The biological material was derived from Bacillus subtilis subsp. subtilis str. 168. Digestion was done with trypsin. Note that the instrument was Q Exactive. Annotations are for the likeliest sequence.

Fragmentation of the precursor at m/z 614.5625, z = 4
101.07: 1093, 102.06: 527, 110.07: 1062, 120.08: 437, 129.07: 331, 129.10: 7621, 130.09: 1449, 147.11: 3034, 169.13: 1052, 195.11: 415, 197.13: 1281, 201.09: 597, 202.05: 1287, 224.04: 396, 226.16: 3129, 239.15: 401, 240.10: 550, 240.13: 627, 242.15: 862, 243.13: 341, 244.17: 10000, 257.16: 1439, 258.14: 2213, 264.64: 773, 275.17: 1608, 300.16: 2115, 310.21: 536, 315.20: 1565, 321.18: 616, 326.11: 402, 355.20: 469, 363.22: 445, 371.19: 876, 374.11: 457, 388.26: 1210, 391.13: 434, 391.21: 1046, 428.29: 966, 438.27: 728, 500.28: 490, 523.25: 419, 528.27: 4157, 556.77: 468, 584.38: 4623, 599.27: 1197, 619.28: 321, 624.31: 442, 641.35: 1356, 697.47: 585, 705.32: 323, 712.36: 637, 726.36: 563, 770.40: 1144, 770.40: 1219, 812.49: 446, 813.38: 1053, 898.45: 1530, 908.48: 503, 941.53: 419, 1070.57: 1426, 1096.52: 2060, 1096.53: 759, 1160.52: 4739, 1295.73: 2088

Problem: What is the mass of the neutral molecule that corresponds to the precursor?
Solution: From (m/z − 1.00728) × 4 we get 2454.221 Da.

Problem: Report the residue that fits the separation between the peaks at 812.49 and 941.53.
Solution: The step is 129.04; glutamate (E) has residue mass 129.04 and matches it.

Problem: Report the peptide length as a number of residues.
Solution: Length: 20 residues.

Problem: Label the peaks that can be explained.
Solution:
y1 +K 147.11
y2 +Q 275.17
y3 +L 388.26
y4²⁺ +V 244.17
y5 +P 584.38
y6 +I 697.47
y7 +D 812.49
y8 +E 941.53
y9 +E 1070.57
y11 +PK 1295.73
b3 +RYA 391.21
b4 +H 528.27
b4²⁺ 264.64
b5 +L 641.35
b5²⁺ 321.18
b6 +E 770.40
b7 +Q 898.45
b7³⁺ 300.16
b8²⁺ +M[+15.9949] 523.25
b9 +D 1160.52
y1-H2O 129.10
y1-NH3 130.09
y2-H2O 257.16
y2-NH3 258.14
b9-CH4SO 1096.52
b13-H2O²⁺ 813.38
a3 363.22
a4 500.28
internal PV-CO 169.13
internal PV 197.13
internal PK 226.16
internal LQ 242.15
internal LE 243.13
internal IPV 310.21
internal PKE 355.20
internal LEQ 371.19
internal QM[+15.9949]D 391.13
internal PVLQ 438.27
internal PKEED 599.27
internal PKEEDI 712.36
Q immonium 101.07
E immonium 102.06
H immonium 110.07

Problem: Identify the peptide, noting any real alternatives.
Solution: RYAHLEQM[+15.9949]DPKEEDIPVLQK
Assignment confidence: very high, 99%

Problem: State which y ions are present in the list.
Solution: y1, y2, y3, y4, y5, y6, y7, y8, y9 and y11.

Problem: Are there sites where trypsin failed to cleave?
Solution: The missed-cleavage count is 2, with no cut after R1 and K11.

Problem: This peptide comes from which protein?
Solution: Uncharacterized protein YpgR (ypgR, P54169), residues 223 to 242.

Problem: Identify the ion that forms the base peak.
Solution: m/z: 244.17 | Ion: y4²⁺ | Description: the last 4 residues (VLQK), charge 2+